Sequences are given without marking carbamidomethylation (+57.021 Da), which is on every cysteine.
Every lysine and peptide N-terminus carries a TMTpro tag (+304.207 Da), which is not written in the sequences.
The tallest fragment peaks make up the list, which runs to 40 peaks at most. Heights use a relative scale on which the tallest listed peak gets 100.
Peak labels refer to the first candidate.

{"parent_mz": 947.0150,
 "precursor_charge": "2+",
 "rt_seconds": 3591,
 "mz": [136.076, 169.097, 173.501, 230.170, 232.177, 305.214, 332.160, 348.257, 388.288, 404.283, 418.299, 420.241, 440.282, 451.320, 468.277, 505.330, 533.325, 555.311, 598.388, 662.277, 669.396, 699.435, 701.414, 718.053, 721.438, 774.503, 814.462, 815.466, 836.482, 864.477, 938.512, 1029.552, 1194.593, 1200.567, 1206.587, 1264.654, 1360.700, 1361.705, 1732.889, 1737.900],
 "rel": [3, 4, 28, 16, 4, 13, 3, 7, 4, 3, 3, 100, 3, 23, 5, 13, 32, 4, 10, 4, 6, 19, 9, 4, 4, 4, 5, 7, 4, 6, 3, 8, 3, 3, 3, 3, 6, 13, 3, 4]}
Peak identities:
451.320  y1 +K
598.388  y2 +F
699.435  y3 +T
814.462  y4 +D
1029.552  y6 +SQ
1360.700  y9 +PAY
420.241  b1 +D
533.325  b2 +I
701.414  b4 +PA
864.477  b5 +Y
1194.593  b8 +SQD
505.330  a2
836.482  a5
169.097  int PA
332.160  int PAY
662.277  int PAYSQD
136.076  immonium Y
305.214  cleaved tag
Ranking:
1. DIPAYSQDTFK [0.99]
Mods: only the fixed ones
Intensity explained: 67%
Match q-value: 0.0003
Protein's organism: Rattus norvegicus
Stretches of unproven order: P3-A4, S6-Q7

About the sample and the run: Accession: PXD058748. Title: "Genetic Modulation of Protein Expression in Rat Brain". The sample was obtained from Rattus norvegicus. Conditions of this sample: material: whole brain. Proteins were cut into peptides with trypsin. Precursors were fragmented using HCD; instrument: Orbitrap Fusion.